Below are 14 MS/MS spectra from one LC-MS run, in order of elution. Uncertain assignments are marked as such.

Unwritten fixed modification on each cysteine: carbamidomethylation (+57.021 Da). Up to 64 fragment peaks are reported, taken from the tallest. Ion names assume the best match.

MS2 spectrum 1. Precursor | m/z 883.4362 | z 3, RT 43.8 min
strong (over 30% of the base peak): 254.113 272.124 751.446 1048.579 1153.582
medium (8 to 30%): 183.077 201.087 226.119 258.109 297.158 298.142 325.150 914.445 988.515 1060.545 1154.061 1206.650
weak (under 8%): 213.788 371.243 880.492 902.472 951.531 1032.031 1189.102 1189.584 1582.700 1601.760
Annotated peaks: 183.077 b2-H2O, 201.087 b2, 254.113 b3-H2O, 258.109 internal AGE, 272.124 b3, 298.142 internal PAE, 325.150 b4-H2O, 371.243 y3, 751.446 y7, 880.492 y8, 902.472 y18++, 951.531 y9, 988.515 y20++, 1032.031 y21++, 1048.579 y10, 1060.545 y22++, 1153.582 y24++, 1189.102 y25++, 1206.650 y12, 1582.700 b18-H2O
Peptide call: EAAAGEGSATPARGTDGTPAEPSPVPVR
ID confidence: good
Precursor mass error: +1.1 ppm; Matched intensity: 88%; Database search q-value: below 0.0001

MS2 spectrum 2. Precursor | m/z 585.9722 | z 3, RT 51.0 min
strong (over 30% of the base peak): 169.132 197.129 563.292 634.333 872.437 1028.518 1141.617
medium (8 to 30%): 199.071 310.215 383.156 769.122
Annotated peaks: 169.132 internal PV-CO, 197.129 internal PV, 199.071 b2-H2O, 310.215 internal PVL, 563.292 y4, 634.333 y5, 872.437 y7, 1028.518 y9, 1141.617 y10
Peptide call: ESTTPVLGVTHAPYQR
ID confidence: good
Precursor mass error: -0.2 ppm; Matched intensity: 89%; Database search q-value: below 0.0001

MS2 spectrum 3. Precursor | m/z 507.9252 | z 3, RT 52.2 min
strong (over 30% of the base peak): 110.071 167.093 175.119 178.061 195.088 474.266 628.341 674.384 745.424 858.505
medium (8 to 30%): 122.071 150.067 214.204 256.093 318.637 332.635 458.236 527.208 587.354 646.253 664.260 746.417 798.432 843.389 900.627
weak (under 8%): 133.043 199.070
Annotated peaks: 110.071 imm(H), 133.043 imm(C(cam)), 167.093 a2, 175.119 y1, 195.088 b2, 332.635 b6++, 474.266 y4, 527.208 b5, 587.354 y5, 646.253 b6-H2O, 664.260 b6, 674.384 y6, 745.424 y7, 858.505 y8
Peptide call: GHTACHLASLALDR
ID confidence: firm
Precursor mass error: +1.3 ppm; Matched intensity: 74%; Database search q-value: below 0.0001

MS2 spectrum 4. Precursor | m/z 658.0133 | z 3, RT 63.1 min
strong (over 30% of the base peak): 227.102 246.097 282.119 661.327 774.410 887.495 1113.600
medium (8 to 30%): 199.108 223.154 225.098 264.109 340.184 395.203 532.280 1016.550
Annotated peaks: 199.108 internal PE-CO, 225.098 internal SH, 227.102 internal PE, 264.109 b3-H2O, 282.119 b3, 340.184 internal PEL, 395.203 b4, 532.280 y5, 661.327 y6, 774.410 y7, 887.495 y8, 1113.600 y10
Peptide call: GSHIVLDHPELLEATQGR
ID confidence: good
Precursor mass error: +0.3 ppm; Matched intensity: 88%; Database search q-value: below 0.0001

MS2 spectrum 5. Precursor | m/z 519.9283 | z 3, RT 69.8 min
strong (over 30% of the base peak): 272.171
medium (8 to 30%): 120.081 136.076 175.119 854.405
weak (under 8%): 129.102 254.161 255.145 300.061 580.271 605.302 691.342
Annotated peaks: 120.081 imm(F), 129.102 a2, 136.076 imm(Y), 175.119 y1, 254.161 y2-H2O, 255.145 y2-NH3, 272.171 y2, 605.302 y5, 691.342 b7, 854.405 b8
Peptide call: VGKDFSGYVAFDPR
ID confidence: good
Precursor mass error: +0.5 ppm; Matched intensity: 96%; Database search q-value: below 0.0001

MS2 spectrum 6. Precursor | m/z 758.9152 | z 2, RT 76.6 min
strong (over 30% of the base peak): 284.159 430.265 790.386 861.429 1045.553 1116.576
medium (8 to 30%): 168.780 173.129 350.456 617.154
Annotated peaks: 284.159 b3-H2O, 430.265 y4, 790.386 y8, 861.429 y9, 1045.553 y11, 1116.576 y12
Peptide call: STLVAALAGSTDPSVK
ID confidence: good
Precursor mass error: +0.9 ppm; Matched intensity: 77%; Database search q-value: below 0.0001

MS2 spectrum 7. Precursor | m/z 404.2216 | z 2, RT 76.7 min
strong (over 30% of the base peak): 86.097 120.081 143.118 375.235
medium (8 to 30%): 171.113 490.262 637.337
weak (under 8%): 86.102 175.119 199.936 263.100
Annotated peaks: 86.097 imm(L/I), 120.081 imm(F), 143.118 a2, 171.113 b2, 175.119 y1, 375.235 y3, 490.262 y4, 637.337 y5
Peptide call: GLFDLSR
ID confidence: firm
Precursor mass error: -0.0 ppm; Matched intensity: 94%; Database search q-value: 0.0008

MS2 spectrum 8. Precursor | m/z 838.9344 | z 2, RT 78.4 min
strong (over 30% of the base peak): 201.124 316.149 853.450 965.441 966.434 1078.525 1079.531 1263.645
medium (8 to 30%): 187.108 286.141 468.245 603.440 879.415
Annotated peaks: 201.124 b2, 286.141 internal DVA, 316.149 b3, 468.245 b5-H2O, 965.441 y9, 1078.525 y10
Peptide call: TVDVAIISGGNEAQFR
ID confidence: good
Precursor mass error: +0.8 ppm; Matched intensity: 36%; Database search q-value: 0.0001

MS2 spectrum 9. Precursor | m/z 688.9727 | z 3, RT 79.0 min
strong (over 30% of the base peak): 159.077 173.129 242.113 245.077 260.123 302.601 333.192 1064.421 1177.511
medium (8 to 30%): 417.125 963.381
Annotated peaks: 159.077 b2, 242.113 b3-H2O, 245.077 internal DE, 260.123 b3, 333.192 y2, 417.125 internal DEDG, 963.381 y7, 1064.421 y8, 1177.511 y9
Peptide call: TGTVDEDGILTCSMHDWK
ID confidence: good
Precursor mass error: +1.7 ppm; Matched intensity: 86%; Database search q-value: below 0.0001

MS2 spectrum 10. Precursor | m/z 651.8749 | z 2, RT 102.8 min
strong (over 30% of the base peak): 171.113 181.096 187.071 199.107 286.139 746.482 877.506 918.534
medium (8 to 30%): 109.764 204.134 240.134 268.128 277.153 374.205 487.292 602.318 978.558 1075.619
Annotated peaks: 374.205 internal PYL, 487.292 internal PYLL, 746.482 y6, 877.506 y7, 978.558 y8, 1075.619 y9
Peptide call: AGVPTMPYLLLK
ID confidence: good
Other contenders: EGVVPDLYLLGK, speculative
The evidence is split between these peptides.
Precursor mass error: -5.0 ppm; Matched intensity: 32%; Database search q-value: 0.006

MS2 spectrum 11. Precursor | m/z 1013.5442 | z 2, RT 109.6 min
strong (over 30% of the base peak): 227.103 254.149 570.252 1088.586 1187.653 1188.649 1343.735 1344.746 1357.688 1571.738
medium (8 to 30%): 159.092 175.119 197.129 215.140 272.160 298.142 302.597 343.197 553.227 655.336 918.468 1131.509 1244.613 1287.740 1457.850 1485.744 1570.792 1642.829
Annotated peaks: 175.119 y1, 227.103 b2, 298.142 b3, 553.227 b6-NH3, 570.252 b6, 918.468 y9, 1088.586 y11, 1187.653 y12, 1188.649 y12 M+1, 1343.735 y14
Peptide call: PEASANIGVVGLAVMGSNLAR
ID confidence: good
Precursor mass error: +3.0 ppm; Matched intensity: 39%; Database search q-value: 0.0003

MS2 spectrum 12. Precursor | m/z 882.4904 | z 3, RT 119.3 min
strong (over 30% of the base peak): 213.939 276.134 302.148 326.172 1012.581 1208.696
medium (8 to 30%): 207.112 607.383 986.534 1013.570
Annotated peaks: 276.134 b3, 326.172 internal PID, 1012.581 y9, 1208.696 y11
Peptide call: AFGAAPIDLPLELEPVPGAEKLELR
ID confidence: tentative

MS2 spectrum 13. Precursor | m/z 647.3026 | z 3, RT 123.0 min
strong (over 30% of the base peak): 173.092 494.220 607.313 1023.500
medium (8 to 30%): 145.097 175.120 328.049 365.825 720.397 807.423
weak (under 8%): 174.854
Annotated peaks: 145.097 a2, 173.092 b2, 175.120 y1, 494.220 y4, 607.313 y5, 720.397 y6, 807.423 y7, 1023.500 y9
Peptide call: TAVDGINDMSESLLGMMR
ID confidence: good
Precursor mass error: +0.5 ppm; Matched intensity: 92%; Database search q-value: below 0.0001

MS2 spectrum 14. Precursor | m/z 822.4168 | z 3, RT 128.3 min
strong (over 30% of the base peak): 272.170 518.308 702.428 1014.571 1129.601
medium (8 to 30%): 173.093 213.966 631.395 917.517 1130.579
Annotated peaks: 173.093 internal TA, 272.170 y2, 518.308 y4, 631.395 y5, 702.428 y6, 917.517 y8, 1014.571 y9, 1129.601 y10
Peptide call: EGPSFGTVFTAEIDPSQAIFVPR
ID confidence: good
Precursor mass error: +0.5 ppm; Matched intensity: 92%; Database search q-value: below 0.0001

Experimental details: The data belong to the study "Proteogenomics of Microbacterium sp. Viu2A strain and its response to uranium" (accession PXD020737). The sample originates from Microbacterium sp. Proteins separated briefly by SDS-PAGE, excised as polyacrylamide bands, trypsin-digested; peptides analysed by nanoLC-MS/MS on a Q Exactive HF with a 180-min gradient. Cleavage enzyme: trypsin. The spectra were recorded on Q Exactive HF.